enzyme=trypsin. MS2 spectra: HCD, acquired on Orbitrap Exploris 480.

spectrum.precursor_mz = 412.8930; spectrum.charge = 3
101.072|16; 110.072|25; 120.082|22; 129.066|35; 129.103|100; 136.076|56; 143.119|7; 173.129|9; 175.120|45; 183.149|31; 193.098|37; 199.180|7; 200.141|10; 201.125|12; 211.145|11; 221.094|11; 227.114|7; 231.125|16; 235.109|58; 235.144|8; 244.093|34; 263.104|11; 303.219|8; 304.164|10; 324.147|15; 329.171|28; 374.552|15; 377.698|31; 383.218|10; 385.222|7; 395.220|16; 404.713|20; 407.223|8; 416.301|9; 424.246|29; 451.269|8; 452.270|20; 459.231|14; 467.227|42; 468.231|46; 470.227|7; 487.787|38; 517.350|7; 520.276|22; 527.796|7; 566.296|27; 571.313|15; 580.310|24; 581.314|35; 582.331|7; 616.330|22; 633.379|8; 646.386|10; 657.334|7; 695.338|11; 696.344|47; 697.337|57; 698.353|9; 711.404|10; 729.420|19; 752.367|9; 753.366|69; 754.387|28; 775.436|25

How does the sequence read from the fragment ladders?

Precursor at m/z 412.8930 and 3+, hence neutral mass 1235.657 Da.

y fragments, read from the C-terminus, starting with one water and one proton (19.018):
y1 175.120: +156.102 = R
y2 303.219: +128.099 = K
y3 416.301: +113.082 = L/I
y4 517.350: +101.049 = T
y6 775.436: +258.086 = a gap consistent with E + E
Going from the last y ion to the whole peptide (MH+): 461.23 = residues not identified by this step

Together the steps give [gap 461.23][gap 258.086]TLKR, with each open stretch written as its mass. Read L as L or I.

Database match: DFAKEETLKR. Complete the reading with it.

DFAK accounts for the 461.23 gap (calc. 461.227).
EE accounts for the 258.086 gap (calc. 258.085).
Whole peptide: calculated 1235.651 Da, measured 1235.657.

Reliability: near certain
Matched peaks: imm(F) = 120.082 | y1 = 175.120 | y3-NH3^2 = 200.141 | a2 = 235.109 | b2 = 263.104 | y2 = 303.219 | y9^3 = 374.552 | precursor-NH3^3 = 407.223 | y3 = 416.301 | y7^2 = 452.270 | y8^2 = 487.787 | y4 = 517.350 | y6 = 775.436
Probable second peptide in the scan: AGDLYER [z=2] - b2 = 129.066 | b3 = 244.093 | y2 = 304.164 | y3 = 467.227 | y4 = 580.310 | y5 = 695.338 | y6 = 752.367